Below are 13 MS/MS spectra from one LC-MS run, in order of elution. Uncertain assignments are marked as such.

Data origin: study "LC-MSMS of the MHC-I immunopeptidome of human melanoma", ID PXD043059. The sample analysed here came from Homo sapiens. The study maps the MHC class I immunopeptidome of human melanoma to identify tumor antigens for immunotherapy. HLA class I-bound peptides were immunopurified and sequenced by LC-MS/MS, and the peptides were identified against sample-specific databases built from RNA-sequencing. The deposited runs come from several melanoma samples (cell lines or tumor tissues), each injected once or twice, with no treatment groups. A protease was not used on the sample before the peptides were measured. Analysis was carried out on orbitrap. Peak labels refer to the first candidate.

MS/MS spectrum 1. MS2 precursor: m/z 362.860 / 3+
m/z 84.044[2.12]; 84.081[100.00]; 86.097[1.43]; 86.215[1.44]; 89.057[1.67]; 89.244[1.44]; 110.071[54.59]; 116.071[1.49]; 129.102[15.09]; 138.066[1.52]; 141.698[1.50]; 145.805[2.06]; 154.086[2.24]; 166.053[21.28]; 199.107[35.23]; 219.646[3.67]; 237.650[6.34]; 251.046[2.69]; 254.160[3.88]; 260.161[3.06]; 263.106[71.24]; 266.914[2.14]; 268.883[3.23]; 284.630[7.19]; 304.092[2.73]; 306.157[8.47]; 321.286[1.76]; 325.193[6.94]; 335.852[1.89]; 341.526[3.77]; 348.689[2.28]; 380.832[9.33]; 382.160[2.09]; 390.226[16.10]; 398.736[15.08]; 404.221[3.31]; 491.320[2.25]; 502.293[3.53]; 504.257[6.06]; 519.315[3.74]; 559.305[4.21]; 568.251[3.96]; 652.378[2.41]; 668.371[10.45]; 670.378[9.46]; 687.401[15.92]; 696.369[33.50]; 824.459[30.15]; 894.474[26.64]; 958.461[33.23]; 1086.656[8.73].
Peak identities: imm(K-NH3) = 84.081, y2 = 263.106, imm(H) = 110.071, y2-CH4SO = 199.107, int PRHPAH = 696.369, y8 = 958.461, b7 = 824.459, y1 = 166.053, b6 = 687.401, b6-NH3 = 670.378, int HPA = 306.157, y5^2 = 284.630, y5-CH4SO = 504.257, int PRHPA = 559.305, y5 = 568.251, int PR = 254.160, parent-CH4SO^3 = 341.526, b4 = 519.315, b4-NH3 = 502.293, b7-NH3^2 = 404.221, b4^2 = 260.161, a4 = 491.320
Suggested sequence: KPRHPAHPM[Oxidation] - 99%
Calculated monoisotopic mass: 1085.5553 Da
Matched intensity: 75%
Backbone bonds with an ion: 5 of 8
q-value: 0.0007
Source protein: Plectin (PLEC, Q15149)
Species: Homo sapiens

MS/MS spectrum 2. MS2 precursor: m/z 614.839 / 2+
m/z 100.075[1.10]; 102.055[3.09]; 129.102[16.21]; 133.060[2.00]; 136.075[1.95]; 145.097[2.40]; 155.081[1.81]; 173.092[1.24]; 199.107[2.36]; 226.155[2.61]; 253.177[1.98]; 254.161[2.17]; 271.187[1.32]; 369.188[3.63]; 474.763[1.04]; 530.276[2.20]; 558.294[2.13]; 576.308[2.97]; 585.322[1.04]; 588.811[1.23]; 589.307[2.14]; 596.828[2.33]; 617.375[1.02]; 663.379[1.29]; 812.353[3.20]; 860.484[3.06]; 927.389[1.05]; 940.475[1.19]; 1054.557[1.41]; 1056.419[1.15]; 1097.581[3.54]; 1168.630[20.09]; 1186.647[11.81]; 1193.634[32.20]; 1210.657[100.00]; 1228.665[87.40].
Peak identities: parent = 1228.665, b3 = 369.188, b8 = 1097.581, imm(E) = 102.055, y6 = 860.484, y4-H2O = 530.276, b2 = 254.161, y8-H2O = 1054.557, b5-H2O = 663.379, b7-H2O^2 = 474.763
Suggested sequence: RPDRRERML - 90%
Calculated monoisotopic mass: 1227.6619 Da
Matched intensity: 33%
Backbone bonds with an ion: 3 of 8
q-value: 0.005
Source protein: Inactive glycosyltransferase 25 family member 3 (CERCAM, Q5T4B2)
Species: Homo sapiens

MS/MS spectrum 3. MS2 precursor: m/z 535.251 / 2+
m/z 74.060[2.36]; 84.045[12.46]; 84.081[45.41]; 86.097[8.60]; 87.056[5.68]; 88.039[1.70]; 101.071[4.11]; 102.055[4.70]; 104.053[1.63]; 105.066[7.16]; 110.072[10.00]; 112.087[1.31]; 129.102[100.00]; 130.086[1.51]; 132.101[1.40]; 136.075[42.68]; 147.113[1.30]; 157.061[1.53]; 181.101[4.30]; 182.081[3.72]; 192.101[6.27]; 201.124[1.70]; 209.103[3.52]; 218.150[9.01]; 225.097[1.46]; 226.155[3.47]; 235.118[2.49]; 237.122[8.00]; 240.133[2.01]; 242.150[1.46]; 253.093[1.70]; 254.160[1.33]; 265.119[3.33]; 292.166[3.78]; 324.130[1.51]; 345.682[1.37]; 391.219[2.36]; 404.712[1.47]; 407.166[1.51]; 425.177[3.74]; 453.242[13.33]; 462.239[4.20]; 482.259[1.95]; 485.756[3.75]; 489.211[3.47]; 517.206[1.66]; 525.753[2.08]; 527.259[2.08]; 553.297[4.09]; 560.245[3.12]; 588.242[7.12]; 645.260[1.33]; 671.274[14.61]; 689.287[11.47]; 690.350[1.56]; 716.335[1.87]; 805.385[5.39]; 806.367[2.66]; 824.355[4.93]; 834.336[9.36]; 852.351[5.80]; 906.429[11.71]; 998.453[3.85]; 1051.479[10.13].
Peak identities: imm(K-NH3) = 84.081, imm(Y) = 136.075, b6-H2O = 671.274, y8 = 906.429, b6 = 689.287, imm(H) = 110.072, b7-H2O = 834.336, y2 = 218.150, a2 = 237.122, b5 = 588.242, b7 = 852.351, y7 = 805.385, a7 = 824.355, y5 = 553.297, int TDHA = 425.177, a4 = 489.211, b2 = 265.119, a5 = 560.245, imm(T) = 74.060, y4 = 482.259, imm(D) = 88.039, y2-NH3 = 201.124, b4 = 517.206, y6 = 690.350, int DHA = 324.130, y6^2 = 345.682
Suggested sequence: YTDHATYKA - 99%
Calculated monoisotopic mass: 1068.4876 Da
Matched intensity: 48%
Backbone bonds with an ion: 7 of 8
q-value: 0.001
Source protein: Plexin-B2 (PLXNB2, O15031)
Species: Homo sapiens

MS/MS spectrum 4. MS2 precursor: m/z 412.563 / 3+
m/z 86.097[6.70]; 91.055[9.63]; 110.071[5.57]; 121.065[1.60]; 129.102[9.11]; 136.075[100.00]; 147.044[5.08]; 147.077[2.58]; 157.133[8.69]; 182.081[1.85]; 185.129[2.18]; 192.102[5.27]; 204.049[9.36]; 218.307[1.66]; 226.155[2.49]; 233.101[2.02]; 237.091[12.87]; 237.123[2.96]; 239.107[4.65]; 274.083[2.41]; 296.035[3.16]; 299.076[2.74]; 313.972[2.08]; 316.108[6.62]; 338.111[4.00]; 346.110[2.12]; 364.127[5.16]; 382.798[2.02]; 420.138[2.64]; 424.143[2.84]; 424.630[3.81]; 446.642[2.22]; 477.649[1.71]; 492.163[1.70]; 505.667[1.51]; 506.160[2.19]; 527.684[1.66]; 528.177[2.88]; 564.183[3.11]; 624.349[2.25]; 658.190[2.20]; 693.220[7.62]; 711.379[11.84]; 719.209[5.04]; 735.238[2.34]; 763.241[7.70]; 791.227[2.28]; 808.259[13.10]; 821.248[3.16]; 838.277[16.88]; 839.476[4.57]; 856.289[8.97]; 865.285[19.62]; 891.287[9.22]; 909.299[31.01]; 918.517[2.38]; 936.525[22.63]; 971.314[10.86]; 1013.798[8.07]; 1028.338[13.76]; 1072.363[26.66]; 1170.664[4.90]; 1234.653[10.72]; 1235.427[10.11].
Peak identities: imm(Y) = 136.075, y8 = 936.525, y6 = 711.379, a2 = 157.133, imm(L/I) = 86.097, y7 = 839.476, y2-NH3^2 = 147.077, y8-H2O = 918.517, y5 = 624.349, b2 = 185.129, y1 = 182.081
Suggested sequence: ALDPKSTGRKY - 99%
Calculated monoisotopic mass: 1234.6670 Da
Matched intensity: 33%
Backbone bonds with an ion: 6 of 10
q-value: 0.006
Source protein: Autophagy-related protein 2 homolog A (ATG2A, Q2TAZ0)
Species: Homo sapiens

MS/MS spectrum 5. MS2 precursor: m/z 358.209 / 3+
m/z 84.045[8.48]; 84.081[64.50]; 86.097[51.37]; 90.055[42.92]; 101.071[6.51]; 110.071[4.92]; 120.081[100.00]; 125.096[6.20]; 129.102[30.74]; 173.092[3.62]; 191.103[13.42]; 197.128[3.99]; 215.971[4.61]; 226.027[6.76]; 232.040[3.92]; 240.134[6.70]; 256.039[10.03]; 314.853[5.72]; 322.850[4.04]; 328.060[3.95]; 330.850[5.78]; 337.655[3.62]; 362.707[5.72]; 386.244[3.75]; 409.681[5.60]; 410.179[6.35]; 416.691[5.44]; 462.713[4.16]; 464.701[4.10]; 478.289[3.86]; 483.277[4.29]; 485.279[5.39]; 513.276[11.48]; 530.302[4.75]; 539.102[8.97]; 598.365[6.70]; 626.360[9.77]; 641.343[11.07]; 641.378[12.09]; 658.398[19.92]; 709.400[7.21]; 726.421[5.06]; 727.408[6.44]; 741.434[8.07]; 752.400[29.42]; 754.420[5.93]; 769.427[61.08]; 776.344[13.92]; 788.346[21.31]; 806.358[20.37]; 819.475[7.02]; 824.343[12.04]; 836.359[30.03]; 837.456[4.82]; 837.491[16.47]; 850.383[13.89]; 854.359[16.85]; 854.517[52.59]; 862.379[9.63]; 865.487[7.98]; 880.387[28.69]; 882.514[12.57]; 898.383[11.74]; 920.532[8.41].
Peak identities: b2-H2O^2 = 120.081, imm(K-NH3) = 84.081, b6 = 769.427, a7 = 854.517, imm(L/I) = 86.097, y1 = 90.055, b6-NH3 = 752.400, y2 = 191.103, b7 = 882.514, b5 = 641.378, int QIDR = 513.276, imm(Q-NH3) = 84.045, a6 = 741.434, b7-NH3 = 865.487, b2-NH3 = 240.134, imm(Q) = 101.071, b4 = 485.279, b8-H2O^2 = 483.277, y2-H2O = 173.092
Suggested sequence: KQIDRQLTA - 99%
Calculated monoisotopic mass: 1071.6037 Da
Matched intensity: 54%
Backbone bonds with an ion: 5 of 8
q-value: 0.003
Source protein: Cytoplasmic dynein 1 heavy chain 1 (DYNC1H1, Q14204)
Species: Homo sapiens

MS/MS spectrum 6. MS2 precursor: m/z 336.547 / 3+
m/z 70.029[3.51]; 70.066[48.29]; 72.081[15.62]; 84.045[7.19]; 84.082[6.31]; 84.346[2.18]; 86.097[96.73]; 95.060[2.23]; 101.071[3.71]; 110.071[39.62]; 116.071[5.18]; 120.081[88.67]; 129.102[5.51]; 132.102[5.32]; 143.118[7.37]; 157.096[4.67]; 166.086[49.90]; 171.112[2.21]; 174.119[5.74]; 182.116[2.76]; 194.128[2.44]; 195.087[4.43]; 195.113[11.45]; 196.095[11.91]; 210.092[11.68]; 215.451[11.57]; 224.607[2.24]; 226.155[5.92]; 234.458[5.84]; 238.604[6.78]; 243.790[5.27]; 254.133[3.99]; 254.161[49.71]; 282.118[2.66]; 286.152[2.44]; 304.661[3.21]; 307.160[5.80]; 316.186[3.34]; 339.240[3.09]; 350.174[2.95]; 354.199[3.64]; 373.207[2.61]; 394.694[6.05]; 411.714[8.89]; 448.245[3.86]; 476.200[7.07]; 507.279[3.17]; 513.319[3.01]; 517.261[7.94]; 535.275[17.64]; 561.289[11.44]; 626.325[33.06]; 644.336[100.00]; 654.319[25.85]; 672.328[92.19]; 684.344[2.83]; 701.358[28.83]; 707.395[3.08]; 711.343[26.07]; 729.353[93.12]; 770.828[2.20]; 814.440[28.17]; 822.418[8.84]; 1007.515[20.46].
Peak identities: imm(L/I) = 86.097, imm(P) = 70.066, imm(V) = 72.081, imm(Q-NH3) = 84.045, imm(K-NH3) = 84.082, b2 = 226.155, imm(Q) = 101.071, y3 = 316.186, b3 = 339.240
Suggested sequence: KPIQPKPTV - 50%

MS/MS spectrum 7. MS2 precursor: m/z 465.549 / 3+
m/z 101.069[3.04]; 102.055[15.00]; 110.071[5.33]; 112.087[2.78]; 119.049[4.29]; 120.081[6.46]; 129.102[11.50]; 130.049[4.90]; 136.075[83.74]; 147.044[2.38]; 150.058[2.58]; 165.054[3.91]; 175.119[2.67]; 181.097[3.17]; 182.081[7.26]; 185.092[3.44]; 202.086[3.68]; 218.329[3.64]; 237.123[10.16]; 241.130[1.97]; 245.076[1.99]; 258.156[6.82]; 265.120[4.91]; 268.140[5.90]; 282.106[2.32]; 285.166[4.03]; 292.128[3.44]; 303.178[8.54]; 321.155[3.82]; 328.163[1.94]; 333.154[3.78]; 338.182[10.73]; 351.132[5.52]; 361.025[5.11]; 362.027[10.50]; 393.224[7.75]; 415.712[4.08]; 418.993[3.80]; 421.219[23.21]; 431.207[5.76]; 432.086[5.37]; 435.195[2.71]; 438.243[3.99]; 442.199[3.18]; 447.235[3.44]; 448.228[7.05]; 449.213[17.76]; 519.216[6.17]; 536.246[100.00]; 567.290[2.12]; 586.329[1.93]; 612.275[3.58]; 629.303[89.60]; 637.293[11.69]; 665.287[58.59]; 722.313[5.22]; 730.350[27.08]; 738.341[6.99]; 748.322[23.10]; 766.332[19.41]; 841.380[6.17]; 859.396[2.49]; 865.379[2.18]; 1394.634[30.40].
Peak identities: b4 = 536.246, y4 = 629.303, imm(Y) = 136.075, b5 = 665.287, parent = 1394.634, y5 = 730.350, b3 = 421.219, b6-H2O = 748.322, b6 = 766.332, y3-NH3 = 449.213, imm(E) = 102.055, a5 = 637.293, y2 = 338.182, int TY-CO = 237.123, a3 = 393.224, y1 = 182.081, y3-H2O = 448.228, a6 = 738.341, b2 = 258.156, y6-H2O = 841.380, b4-NH3 = 519.216, int TY = 265.120, int QR = 285.166, y2-NH3 = 321.155, y4-NH3 = 612.275, int YQ = 292.128, imm(R-NH3) = 112.087, y6 = 859.396, int DE = 245.076, b2-NH3 = 241.130
Suggested sequence: RTYDETYQRY - 99%
Calculated monoisotopic mass: 1393.6262 Da
Matched intensity: 80%
Backbone bonds with an ion: 7 of 9
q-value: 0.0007
Source protein: Protein phosphatase 1 regulatory subunit 12A (PPP1R12A, O14974)
Species: Homo sapiens

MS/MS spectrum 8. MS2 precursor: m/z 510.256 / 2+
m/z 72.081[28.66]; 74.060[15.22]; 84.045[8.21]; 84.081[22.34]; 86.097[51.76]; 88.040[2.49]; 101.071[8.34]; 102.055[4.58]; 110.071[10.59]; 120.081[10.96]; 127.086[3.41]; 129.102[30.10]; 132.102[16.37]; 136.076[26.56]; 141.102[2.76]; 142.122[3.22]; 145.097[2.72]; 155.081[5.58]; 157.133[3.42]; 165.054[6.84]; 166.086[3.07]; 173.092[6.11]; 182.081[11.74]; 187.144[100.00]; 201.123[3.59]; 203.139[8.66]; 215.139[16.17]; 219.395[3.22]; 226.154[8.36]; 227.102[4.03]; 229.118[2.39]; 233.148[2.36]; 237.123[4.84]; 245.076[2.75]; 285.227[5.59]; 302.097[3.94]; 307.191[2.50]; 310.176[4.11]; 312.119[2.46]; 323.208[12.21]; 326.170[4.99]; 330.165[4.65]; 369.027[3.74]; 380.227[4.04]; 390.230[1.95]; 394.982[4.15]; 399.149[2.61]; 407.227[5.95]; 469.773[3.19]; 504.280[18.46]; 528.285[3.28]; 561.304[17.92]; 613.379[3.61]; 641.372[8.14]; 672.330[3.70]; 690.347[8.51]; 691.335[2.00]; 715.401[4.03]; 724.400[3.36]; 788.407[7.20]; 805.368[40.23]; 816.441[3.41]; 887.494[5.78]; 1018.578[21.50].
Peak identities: a2 = 187.144, imm(L/I) = 86.097, y7 = 805.368, imm(Y) = 136.076, imm(K-NH3) = 84.081, y4 = 504.280, y5 = 561.304, b2 = 215.139, a1 = 74.060, int PPK = 323.208, y1 = 182.081, y6 = 690.347, int PK = 226.154, imm(E-H2O) = 84.045, y3 = 407.227, int GP = 155.081, b3 = 330.165, imm(E) = 102.055, y2 = 310.176, int GPPK = 380.227, int DEG = 302.097, y6-H2O = 672.330, int LD-CO = 201.123, int GP-CO = 127.086, int DE = 245.076, int DEGP = 399.149, imm(D) = 88.040, int LD = 229.118
Suggested sequence: TLDEGPPKY - 99%
Calculated monoisotopic mass: 1018.4971 Da
Matched intensity: 62%
Backbone bonds with an ion: 7 of 8
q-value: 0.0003
Source protein: Peptidyl-prolyl cis-trans isomerase FKBP3 (FKBP3, Q00688)
Species: Homo sapiens

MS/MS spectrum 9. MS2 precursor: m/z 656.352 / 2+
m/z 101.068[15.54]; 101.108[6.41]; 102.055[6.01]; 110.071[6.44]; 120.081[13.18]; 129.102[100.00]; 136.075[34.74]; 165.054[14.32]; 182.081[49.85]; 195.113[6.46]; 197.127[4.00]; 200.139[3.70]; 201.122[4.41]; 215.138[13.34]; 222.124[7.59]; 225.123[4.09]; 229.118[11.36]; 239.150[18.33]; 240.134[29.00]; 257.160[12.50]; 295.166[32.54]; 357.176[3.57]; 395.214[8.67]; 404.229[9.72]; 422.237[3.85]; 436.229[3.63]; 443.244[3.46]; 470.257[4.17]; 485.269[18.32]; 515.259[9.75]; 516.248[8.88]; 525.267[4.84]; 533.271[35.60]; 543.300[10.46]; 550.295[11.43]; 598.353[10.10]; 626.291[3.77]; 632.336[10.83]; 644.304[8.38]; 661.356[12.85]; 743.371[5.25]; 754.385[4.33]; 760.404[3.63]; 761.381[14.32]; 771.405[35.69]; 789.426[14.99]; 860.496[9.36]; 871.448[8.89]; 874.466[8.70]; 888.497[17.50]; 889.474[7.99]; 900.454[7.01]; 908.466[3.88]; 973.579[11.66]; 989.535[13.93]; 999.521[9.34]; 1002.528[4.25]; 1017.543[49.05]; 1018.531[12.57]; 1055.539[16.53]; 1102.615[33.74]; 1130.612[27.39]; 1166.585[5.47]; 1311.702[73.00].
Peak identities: y1 = 182.081, b8 = 1017.543, b6-H2O = 771.405, b4 = 533.271, imm(Y) = 136.075, y2 = 295.166, b2-NH3 = 240.134, b9 = 1130.612, b2-H2O = 239.150, int EKQV = 485.269, b7 = 888.497, y8 = 1055.539, b6 = 789.426, a8 = 989.535, imm(F) = 120.081, b5 = 661.356, b2 = 257.160, int VE = 229.118, b4-H2O = 515.259, b3 = 404.229, a7 = 860.496, b8-H2O = 999.521, b4-NH3 = 516.248, b6^2 = 395.214, a1 = 101.108, imm(E) = 102.055, y9-NH3 = 1166.585, int VE-CO = 201.122, int QVEL = 470.257, y7 = 908.466, b7-NH3^2 = 436.229, int QVE = 357.176
Suggested sequence: KQFEKQVELY - 99%
Calculated monoisotopic mass: 1310.6871 Da
Matched intensity: 55%
Backbone bonds with an ion: 8 of 9
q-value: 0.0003
Source protein: Cytoplasmic dynein 1 heavy chain 1 (DYNC1H1, Q14204)
Species: Homo sapiens

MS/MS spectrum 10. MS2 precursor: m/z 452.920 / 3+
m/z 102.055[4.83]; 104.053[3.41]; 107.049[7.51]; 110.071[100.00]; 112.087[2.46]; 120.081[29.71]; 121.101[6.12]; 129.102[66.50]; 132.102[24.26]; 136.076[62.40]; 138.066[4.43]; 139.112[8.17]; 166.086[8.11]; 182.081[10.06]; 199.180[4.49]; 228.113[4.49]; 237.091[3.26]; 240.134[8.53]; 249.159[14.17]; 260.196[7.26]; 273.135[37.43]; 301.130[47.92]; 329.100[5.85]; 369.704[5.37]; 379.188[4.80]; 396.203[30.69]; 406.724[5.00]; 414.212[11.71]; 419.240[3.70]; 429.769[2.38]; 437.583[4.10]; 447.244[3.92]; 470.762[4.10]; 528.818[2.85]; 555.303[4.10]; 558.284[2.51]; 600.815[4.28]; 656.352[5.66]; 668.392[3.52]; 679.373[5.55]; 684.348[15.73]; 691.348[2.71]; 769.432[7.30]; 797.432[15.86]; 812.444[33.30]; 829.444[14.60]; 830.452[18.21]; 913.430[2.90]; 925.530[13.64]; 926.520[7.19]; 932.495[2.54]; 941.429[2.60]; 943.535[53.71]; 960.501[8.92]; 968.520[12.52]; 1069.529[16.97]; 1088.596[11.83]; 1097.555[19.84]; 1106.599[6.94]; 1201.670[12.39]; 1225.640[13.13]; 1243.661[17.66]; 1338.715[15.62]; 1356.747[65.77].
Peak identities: imm(H) = 110.071, parent = 1356.747, imm(Y) = 136.076, y8 = 943.535, b2 = 301.130, a2 = 273.135, b3-H2O = 396.203, y1 = 132.102, b9 = 1097.555, int PARVME = 684.348, y7-NH3 = 829.444, y8-H2O = 925.530, b10 = 1225.640, b8 = 968.520, y10-H2O = 1201.670, b3 = 414.212, y2 = 260.196, y8-NH3 = 926.520, b6^2 = 369.704, imm(E) = 102.055, int PARVM = 555.303, parent-NH3^3 = 447.244, b7^2 = 419.240, imm(M) = 104.053, y9^2 = 528.818, imm(R-NH3) = 112.087
Suggested sequence: HYLPARVMEKL - 99%
Calculated monoisotopic mass: 1355.7384 Da
Matched intensity: 60%
Backbone bonds with an ion: 7 of 10
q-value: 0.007
Source protein: Tyrosine-protein phosphatase non-receptor type 13 (PTPN13, Q12923)
Species: Homo sapiens

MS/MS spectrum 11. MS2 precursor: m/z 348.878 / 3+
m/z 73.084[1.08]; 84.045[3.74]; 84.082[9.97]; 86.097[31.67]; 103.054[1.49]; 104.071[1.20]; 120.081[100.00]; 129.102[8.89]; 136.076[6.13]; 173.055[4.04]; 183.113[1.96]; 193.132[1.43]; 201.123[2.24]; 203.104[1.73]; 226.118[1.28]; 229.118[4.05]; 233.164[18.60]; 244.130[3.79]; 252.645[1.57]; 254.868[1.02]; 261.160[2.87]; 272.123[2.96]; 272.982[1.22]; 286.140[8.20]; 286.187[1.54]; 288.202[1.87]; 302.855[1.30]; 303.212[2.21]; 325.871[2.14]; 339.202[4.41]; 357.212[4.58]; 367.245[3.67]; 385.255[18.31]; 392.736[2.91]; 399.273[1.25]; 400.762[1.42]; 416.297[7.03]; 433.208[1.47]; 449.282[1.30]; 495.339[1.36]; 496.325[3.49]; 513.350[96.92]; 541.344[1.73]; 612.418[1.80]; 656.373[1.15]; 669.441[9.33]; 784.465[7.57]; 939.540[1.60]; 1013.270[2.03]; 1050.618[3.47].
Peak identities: imm(F) = 120.081, y4 = 513.350, imm(L/I) = 86.097, a2 = 233.164, imm(K-NH3) = 84.082, y6 = 669.441, y1-H2O = 129.102, int LDG = 286.140, y7 = 784.465, y3 = 416.297, int LD = 229.118, int DG = 173.055, int PLR = 367.245, y4-NH3 = 496.325, int DGV = 272.123, y7^2 = 392.736, b2 = 261.160, int LD-CO = 201.123, y2 = 303.212, y5 = 612.418, y2-NH3 = 286.187, b4 = 433.208, y4-H2O = 495.339, y8^2 = 449.282, y3-NH3 = 399.273
Suggested sequence: FLDGVPLRK - 99%
Calculated monoisotopic mass: 1043.6128 Da
Matched intensity: 82%
Backbone bonds with an ion: 7 of 8
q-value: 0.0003
Source protein: E3 ubiquitin-protein ligase RNF213 (RNF213, Q63HN8)
Species: Homo sapiens

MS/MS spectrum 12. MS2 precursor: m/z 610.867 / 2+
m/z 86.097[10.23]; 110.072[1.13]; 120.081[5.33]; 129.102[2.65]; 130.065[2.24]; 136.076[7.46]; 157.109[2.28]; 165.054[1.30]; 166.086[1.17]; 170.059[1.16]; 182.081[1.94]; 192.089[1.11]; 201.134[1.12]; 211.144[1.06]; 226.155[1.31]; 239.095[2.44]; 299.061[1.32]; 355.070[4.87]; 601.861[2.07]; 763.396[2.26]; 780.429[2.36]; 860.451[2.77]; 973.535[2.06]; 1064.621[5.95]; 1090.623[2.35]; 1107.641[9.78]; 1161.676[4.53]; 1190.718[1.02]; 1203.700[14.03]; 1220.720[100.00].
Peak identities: parent = 1220.720, imm(L/I) = 86.097, y9 = 1064.621, b7-NH3 = 860.451, b6 = 780.429, b6-NH3 = 763.396, parent-H2O^2 = 601.861, b8-NH3 = 973.535
Suggested sequence: RPSPWRPLVL - 60%

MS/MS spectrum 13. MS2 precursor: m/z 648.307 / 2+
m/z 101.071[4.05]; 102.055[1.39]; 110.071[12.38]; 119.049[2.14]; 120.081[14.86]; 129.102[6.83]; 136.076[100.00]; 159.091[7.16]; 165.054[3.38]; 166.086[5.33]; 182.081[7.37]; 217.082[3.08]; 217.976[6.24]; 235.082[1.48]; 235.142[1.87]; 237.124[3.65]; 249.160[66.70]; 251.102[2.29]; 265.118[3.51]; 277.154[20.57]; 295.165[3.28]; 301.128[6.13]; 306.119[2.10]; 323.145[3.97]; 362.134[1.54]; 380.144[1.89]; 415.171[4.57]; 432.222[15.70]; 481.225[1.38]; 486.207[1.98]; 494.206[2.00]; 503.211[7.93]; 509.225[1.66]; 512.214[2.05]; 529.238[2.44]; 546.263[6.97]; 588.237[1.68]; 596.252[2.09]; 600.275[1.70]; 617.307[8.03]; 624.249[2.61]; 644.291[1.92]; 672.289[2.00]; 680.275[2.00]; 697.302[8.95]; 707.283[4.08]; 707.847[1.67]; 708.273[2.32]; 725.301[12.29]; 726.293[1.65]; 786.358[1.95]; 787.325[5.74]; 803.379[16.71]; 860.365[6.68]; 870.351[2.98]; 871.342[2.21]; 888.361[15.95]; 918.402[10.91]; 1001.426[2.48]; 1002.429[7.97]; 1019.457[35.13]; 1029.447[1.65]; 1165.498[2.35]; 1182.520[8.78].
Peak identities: imm(Y) = 136.076, a2 = 249.160, y8 = 1019.457, b2 = 277.154, y6 = 803.379, y3 = 432.222, imm(H) = 110.071, y7 = 918.402, y9 = 1182.520, y5 = 617.307, y8-NH3 = 1002.429, imm(W) = 159.091, y4 = 546.263, int HY = 301.128, int NHY = 415.171, int ANH = 323.145, int YT-CO = 237.124, int YT = 265.118, y2 = 295.165, int TD = 217.082, y4-NH3 = 529.238, y9-NH3 = 1165.498, int ANHY = 486.207, y6-NH3 = 786.358, int YTD = 380.144, y5-NH3 = 600.275, int WANH = 509.225, int YTD-H2O = 362.134
Suggested sequence: IYTDWANHYL - 99%
Calculated monoisotopic mass: 1294.5982 Da
Matched intensity: 70%
Backbone bonds with an ion: 8 of 9
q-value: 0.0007